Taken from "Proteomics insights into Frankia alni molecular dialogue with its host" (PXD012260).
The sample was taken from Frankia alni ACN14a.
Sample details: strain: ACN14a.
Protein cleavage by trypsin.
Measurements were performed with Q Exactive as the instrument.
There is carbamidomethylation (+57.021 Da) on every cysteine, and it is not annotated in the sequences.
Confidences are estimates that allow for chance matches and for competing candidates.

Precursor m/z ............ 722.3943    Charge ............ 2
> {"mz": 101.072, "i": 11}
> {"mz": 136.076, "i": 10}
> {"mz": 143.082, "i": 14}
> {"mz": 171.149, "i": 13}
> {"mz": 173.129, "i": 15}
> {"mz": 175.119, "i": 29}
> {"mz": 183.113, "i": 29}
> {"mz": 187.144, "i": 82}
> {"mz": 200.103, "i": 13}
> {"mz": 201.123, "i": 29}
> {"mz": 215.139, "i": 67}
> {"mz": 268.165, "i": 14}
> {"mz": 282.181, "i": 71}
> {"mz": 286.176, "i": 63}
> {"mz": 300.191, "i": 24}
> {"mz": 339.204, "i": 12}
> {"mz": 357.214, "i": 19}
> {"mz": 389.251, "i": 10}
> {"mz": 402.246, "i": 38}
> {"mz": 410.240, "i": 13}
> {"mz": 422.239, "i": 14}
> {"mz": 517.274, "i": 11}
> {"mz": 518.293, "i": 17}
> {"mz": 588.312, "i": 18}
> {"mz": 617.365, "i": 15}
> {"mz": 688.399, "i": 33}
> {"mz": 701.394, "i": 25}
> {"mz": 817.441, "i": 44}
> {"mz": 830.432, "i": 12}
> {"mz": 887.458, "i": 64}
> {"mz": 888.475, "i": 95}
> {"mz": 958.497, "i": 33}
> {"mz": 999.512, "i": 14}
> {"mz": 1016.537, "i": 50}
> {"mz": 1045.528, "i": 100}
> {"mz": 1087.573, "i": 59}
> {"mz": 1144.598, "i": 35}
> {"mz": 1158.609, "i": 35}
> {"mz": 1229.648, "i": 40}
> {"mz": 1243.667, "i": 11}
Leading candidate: TLAAAQAEAVELTR
Confidence: 0.99
Close rivals: none found
Modified residues: none
Formula: C61H106N18O22
Precursor error: +0.8 ppm
Explained intensity: 58%
Bond coverage: 11 of 13
Species: Frankia alni
Measured neutral mass: 1442.774 Da
Order taken from the database: T1-L2, L12-T13
Annotated peaks:
> {"mz": 101.072, "i": 11} "immonium Q"
> {"mz": 136.076, "i": 10} "n/a"
> {"mz": 143.082, "i": 14} "AA internal"
> {"mz": 171.149, "i": 13} "n/a"
> {"mz": 173.129, "i": 15} "n/a"
> {"mz": 175.119, "i": 29} "y1"
> {"mz": 183.113, "i": 29} "n/a"
> {"mz": 187.144, "i": 82} "a2"
> {"mz": 200.103, "i": 13} "AQ internal"
> {"mz": 201.123, "i": 29} "n/a"
> {"mz": 215.139, "i": 67} "b2"
> {"mz": 268.165, "i": 14} "b3-H2O"
> {"mz": 282.181, "i": 71} "n/a"
> {"mz": 286.176, "i": 63} "b3"
> {"mz": 300.191, "i": 24} "n/a"
> {"mz": 339.204, "i": 12} "b4-H2O"
> {"mz": 357.214, "i": 19} "b4"
> {"mz": 389.251, "i": 10} "y3"
> {"mz": 402.246, "i": 38} "n/a"
> {"mz": 410.240, "i": 13} "b5-H2O"
> {"mz": 422.239, "i": 14} "n/a"
> {"mz": 517.274, "i": 11} "n/a"
> {"mz": 518.293, "i": 17} "y4"
> {"mz": 588.312, "i": 18} "n/a"
> {"mz": 617.365, "i": 15} "y5"
> {"mz": 688.399, "i": 33} "y6"
> {"mz": 701.394, "i": 25} "n/a"
> {"mz": 817.441, "i": 44} "y7"
> {"mz": 830.432, "i": 12} "n/a"
> {"mz": 887.458, "i": 64} "n/a"
> {"mz": 888.475, "i": 95} "y8"
> {"mz": 958.497, "i": 33} "n/a"
> {"mz": 999.512, "i": 14} "y9-NH3"
> {"mz": 1016.537, "i": 50} "y9"
> {"mz": 1045.528, "i": 100} "n/a"
> {"mz": 1087.573, "i": 59} "y10"
> {"mz": 1144.598, "i": 35} "n/a"
> {"mz": 1158.609, "i": 35} "y11"
> {"mz": 1229.648, "i": 40} "y12"
> {"mz": 1243.667, "i": 11} "n/a"